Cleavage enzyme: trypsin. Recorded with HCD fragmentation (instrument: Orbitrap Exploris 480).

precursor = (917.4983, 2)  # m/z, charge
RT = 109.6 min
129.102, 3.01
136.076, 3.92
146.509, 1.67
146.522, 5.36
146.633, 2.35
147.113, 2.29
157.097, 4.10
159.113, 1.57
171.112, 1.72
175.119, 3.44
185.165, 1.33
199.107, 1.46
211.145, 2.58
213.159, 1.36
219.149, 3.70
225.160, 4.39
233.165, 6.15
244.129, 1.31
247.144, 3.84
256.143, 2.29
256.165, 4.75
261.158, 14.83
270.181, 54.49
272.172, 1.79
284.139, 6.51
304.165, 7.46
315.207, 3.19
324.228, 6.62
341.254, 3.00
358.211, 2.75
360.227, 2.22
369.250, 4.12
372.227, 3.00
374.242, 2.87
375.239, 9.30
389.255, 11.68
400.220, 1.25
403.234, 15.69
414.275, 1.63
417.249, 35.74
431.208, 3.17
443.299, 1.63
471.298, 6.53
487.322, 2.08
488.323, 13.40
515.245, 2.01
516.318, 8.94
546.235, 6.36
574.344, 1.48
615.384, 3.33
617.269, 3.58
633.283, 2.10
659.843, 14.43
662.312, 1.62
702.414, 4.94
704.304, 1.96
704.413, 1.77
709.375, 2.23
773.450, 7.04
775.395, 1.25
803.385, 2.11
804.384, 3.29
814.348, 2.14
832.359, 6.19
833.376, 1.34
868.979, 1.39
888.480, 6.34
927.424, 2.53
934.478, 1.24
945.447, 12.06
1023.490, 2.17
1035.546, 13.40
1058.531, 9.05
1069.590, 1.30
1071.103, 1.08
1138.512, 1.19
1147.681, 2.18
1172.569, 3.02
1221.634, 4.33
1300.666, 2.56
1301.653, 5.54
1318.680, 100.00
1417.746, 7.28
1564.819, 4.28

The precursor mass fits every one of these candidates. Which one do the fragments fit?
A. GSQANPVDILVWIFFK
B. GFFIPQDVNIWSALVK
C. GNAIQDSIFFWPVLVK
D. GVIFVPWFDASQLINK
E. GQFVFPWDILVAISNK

Option: D; peptide: GVIFVPWFDASQLINK.

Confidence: 0.99
Matched peaks:
a2: 129.10
y1: 147.11
b2: 157.10
int. VI-CO: 185.17
int. VI: 213.16
int. FV-CO: 219.15
y2-NH3: 244.13
int. FV: 247.14
int. PW-CO: 256.14
y2: 261.16
b3: 270.18
int. PW: 284.14
int. VIF: 360.23
y3: 374.24
a4: 389.26
int. ASQL: 400.22
b4: 417.25
int. PWF: 431.21
y4: 487.32
a5: 488.32
b5: 516.32
int. PWFD: 546.24
y5: 615.38
int. PWFDA: 617.27
y11^2: 659.84
y6: 702.41
int. PWFDAS: 704.30
y12^2: 709.38
y7: 773.45
y8: 888.48
y9: 1035.55
y10: 1221.63
y11-H2O: 1300.67
y11-NH3: 1301.65
y11: 1318.68
y12: 1417.75
y13: 1564.82